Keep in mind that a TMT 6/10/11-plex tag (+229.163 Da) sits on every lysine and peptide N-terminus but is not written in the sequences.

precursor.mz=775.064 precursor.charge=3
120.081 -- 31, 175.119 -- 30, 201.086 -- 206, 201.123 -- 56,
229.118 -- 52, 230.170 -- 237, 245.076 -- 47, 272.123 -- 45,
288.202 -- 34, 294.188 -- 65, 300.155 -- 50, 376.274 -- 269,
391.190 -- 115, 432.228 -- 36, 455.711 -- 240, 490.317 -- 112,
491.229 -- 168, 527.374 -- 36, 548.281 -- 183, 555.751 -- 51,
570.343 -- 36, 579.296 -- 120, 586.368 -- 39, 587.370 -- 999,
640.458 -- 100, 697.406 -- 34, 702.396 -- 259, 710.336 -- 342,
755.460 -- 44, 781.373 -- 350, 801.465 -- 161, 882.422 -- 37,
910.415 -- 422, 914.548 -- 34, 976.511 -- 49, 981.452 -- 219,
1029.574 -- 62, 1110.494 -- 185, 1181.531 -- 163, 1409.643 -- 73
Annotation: 376.274 [y(1) +K], 490.317 [y(2) +N], 587.370 [y(3) +P], 294.188 [y(3)^2], 702.396 [y(4) +D], 801.465 [y(5) +V], 914.548 [y(6) +I], 1029.574 [y(7) +D], 432.228 [b(2) +DS], 579.296 [b(3) +F], 710.336 [b(4) +M], 781.373 [b(5) +A], 910.415 [b(6) +E], 981.452 [b(7) +A], 1110.494 [b(8) +E], 1181.531 [b(9) +A], 1409.643 [b(11) +ID], 570.343 [y(3)-NH3], 882.422 [a(6)], 201.086 [internal-AE], 201.123 [internal-ID-CO], 229.118 [internal-ID], 272.123 [internal-AEA], 300.155 [internal-AID], 120.081 [Imm-F], 230.170 [intact tag]
Top hit: DSFMAEAEAIDIVDPNK (99%)
Theoretical neutral mass: 2322.1819 Da
Matched intensity: 80%
Bonds covered: 15 of 16
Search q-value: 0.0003
Measured neutral mass: 2322.170 Da
Order not shown by the fragments: D1-S2

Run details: Derived from Drosophila melanogaster. Proteolytic enzyme: trypsin. Instrument: Orbitrap Fusion (fragmentation by HCD).